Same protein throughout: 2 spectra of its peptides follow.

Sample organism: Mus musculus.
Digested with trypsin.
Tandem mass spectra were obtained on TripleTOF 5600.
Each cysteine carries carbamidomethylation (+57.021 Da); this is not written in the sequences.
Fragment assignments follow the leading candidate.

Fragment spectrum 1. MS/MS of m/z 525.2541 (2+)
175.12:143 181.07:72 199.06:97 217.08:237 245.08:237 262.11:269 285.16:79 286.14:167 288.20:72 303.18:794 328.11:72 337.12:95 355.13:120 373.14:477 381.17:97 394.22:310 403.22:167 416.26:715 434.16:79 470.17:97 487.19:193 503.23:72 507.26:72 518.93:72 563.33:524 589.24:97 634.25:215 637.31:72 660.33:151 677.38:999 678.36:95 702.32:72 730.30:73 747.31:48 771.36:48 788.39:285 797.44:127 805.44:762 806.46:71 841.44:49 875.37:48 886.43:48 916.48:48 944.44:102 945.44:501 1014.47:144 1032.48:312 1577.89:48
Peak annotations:
mz,ion
175.12,y1
245.08,b2
303.18,y2
355.13,b3-H2O
403.22,y6++
416.26,y3
563.33,y4
634.25,b5
660.33,y5-NH3
677.38,y5
730.30,b6-NH3
788.39,y6-NH3
805.44,y6
875.37,b7
916.48,y7-H2O
Putative peptide: DEQNFLQR (prob. 99%)

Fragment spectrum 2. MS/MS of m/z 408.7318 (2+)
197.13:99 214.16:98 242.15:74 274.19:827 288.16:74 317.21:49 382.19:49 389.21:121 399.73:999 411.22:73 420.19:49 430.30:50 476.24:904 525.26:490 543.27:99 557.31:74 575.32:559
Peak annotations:
mz,ion
214.16,a2
242.15,b2
274.19,y2
288.16,y5++
399.73,p-H2O++
411.22,b4-NH3
476.24,y4
525.26,b5-H2O
543.27,b5
557.31,y5-H2O
575.32,y5
Putative peptide: QLVSDVR (prob. 85%); or anything else (prob. 15%)

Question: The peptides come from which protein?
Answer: Asialoglycoprotein receptor 1 (Asgr1, P34927).

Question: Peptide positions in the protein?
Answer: QLVSDVR (128-134), DEQNFLQR (195-202).

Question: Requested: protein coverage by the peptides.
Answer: 5% coverage, from 15 of 284 residues.